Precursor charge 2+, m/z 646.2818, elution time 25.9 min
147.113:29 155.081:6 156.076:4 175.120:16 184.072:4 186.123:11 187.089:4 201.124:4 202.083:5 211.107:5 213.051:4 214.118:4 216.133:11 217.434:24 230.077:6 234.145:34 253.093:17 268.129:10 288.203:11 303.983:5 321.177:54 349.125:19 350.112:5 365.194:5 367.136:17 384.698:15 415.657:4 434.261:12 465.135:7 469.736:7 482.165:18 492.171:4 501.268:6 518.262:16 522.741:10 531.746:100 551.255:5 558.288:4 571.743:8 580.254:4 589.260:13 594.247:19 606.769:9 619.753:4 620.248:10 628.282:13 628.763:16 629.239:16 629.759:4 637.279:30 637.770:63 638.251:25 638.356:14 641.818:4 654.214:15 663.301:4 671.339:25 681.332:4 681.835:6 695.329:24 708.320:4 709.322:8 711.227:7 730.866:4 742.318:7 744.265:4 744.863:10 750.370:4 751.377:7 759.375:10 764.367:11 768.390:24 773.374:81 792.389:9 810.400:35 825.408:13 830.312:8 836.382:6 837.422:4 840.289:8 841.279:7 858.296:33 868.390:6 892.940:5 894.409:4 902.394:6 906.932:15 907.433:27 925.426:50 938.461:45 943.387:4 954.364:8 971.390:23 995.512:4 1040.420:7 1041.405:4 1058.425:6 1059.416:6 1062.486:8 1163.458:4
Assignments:
147.113  y1 +K
234.145  y2 +S
321.177  y3 +S
434.261  y4 +I
638.356  y6 +GF
810.400  y8 +GD
925.426  y9 +D
1062.486  y10 +H
531.746  y10++
589.260  y11++ +D
230.077  b2 +ND
367.136  b3 +H
482.165  b4 +D
654.214  b6 +GD
711.227  b7 +G
858.296  b8 +F
971.390  b9 +I
1058.425  b10 +S
216.133  y2-H2O
792.389  y8-H2O
522.741  y10-H2O++
580.254  y11-H2O++
213.051  b2-NH3
349.125  b3-H2O
350.112  b3-NH3
465.135  b4-NH3
840.289  b8-H2O
841.279  b8-NH3
954.364  b9-NH3
202.083  a2
830.312  a8
943.387  a9
637.279  p-H2O++
637.770  p-NH3++
201.124  int(IS)
253.093  int(DH)
Shortlist:
1. NDHDGDGFISSK	0.99
Mods: none | Monoisotopic mass: 1290.5477 Da | Error: +1.1 ppm | Cleavages seen: 10 of 11 | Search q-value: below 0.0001 | Protein match: peptidylprolyl isomerase (FKBP7, F6RD06) | Location: 201-212 | Neutral mass: 1290.549 Da

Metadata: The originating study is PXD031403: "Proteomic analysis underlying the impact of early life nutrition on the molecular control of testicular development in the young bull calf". Biological source: Bos taurus. Experimental condition: material: testes parenchyma. Digestion of the proteins employed trypsin. Fragment spectra were generated by HCD and measured on Q Exactive.